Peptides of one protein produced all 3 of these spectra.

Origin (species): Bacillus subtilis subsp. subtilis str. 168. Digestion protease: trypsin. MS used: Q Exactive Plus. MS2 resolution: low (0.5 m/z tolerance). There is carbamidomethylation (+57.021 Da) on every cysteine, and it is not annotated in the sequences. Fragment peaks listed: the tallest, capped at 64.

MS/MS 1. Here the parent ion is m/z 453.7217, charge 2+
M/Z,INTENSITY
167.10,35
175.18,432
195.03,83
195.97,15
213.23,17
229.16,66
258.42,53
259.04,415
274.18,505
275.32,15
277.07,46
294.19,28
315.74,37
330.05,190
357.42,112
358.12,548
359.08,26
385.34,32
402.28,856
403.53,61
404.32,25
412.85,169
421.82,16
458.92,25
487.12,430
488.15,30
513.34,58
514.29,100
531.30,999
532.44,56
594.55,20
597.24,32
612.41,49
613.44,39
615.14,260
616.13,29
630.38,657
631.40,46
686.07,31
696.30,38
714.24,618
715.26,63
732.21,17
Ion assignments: 175.18 (y1) | 274.18 (y2) | 402.28 (y3) | 531.30 (y4) | 630.38 (y5) | 315.74 (y5++) | 277.07 (b2) | 513.34 (y4-H2O) | 514.29 (y4-NH3) | 612.41 (y5-H2O) | 259.04 (b2-H2O) | 358.12 (b3-H2O) | 487.12 (b4-H2O) | 615.14 (b5-H2O) | 714.24 (b6-H2O) | 359.08 (b3-H2O 13C) | 488.15 (b4-H2O 13C) | 532.44 (y4 13C) | 616.13 (b5-H2O 13C) | 631.40 (y5 13C)
Shortlist:
1. EM(+15.99)VEQVR 99%

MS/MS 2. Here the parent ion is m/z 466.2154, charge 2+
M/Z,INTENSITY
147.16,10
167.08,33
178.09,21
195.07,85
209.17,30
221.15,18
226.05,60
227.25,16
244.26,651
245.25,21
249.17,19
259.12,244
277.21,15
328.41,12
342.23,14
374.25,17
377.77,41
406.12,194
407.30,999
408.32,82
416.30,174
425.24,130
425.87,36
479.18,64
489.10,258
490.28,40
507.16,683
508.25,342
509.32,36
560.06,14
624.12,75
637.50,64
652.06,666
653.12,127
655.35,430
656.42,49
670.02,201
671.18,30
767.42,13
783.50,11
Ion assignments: 147.16 (y1) | 244.26 (y2) | 407.30 (y3) | 655.35 (y5) | 226.05 (y2-H2O) | 637.50 (y5-H2O) | 259.12 (b2-H2O) | 406.12 (b3-H2O) | 507.16 (b4-H2O) | 408.32 (y3 13C) | 656.42 (y5 13C)
Shortlist:
1. EM(+15.99)FTYPK 99%

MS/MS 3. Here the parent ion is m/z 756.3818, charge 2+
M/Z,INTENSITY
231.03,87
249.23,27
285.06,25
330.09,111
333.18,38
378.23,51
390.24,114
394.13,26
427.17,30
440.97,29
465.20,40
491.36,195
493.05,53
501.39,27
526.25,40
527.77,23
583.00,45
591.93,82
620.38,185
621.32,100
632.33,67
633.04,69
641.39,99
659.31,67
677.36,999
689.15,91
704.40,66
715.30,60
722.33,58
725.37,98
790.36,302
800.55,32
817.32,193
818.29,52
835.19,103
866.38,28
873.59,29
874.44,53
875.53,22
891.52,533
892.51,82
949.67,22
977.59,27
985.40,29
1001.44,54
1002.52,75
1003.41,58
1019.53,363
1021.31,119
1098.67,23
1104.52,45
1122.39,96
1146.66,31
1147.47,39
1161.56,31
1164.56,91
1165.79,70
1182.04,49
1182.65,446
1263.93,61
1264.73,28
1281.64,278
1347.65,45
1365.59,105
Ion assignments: 333.18 (y2) | 390.24 (y3) | 491.36 (y4) | 620.38 (y5) | 677.36 (y6) | 790.36 (y7) | 891.52 (y8) | 1019.53 (y9) | 1182.65 (y10) | 591.93 (y10++) | 1281.64 (y11) | 641.39 (y11++) | 231.03 (b2) | 330.09 (b3) | 722.33 (b6) | 1021.31 (b9) | 1122.39 (b10) | 1365.59 (b12) | 659.31 (y6-H2O) | 873.59 (y8-H2O) | 1001.44 (y9-H2O) | 1002.52 (y9-NH3) | 1164.56 (y10-H2O) | 704.40 (b6-H2O) | 817.32 (b7-H2O) | 1104.52 (b10-H2O) | 1161.56 (b11-H2O) | 1347.65 (b12-H2O) | 465.20 (a4)
Shortlist:
1. MVVYQTIGETGWK 99%

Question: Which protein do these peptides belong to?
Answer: Methyl-accepting chemotaxis protein McpC (mcpC, P54576).

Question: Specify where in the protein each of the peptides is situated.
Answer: EMFTYPK (115-121), MVVYQTIGETGWK (245-257), EMVEQVR (347-353).

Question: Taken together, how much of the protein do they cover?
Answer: They cover 27 of 655 residues (4%).